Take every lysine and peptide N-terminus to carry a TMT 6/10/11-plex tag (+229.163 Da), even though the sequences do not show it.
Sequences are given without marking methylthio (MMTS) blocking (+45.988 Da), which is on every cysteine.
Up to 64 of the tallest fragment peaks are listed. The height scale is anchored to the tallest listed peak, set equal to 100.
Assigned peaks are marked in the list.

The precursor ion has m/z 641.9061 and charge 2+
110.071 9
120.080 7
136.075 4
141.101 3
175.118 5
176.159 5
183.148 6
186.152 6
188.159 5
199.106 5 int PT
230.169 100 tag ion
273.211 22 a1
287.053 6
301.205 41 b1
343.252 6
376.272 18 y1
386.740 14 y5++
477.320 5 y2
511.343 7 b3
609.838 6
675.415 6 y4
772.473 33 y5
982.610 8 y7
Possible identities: {"APIPPTTK": 0.98}
Mass error: -6.7 ppm
Cleavages seen: 5 of 7
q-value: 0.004
From protein: Phosphatidylinositol 3,4,5-trisphosphate 5-phosphatase 2 (Inppl1, Q9WVR3)
Position in protein: 1008-1015
Species: Rattus norvegicus
Order not fixed by the main ion series: P2-I3, P5-T6

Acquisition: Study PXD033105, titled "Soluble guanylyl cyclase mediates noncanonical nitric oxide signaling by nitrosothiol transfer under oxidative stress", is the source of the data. Species listed for the study: Mus musculus and Rattus norvegicus. The digesting enzyme was trypsin. Spectrometer: Q Exactive HF.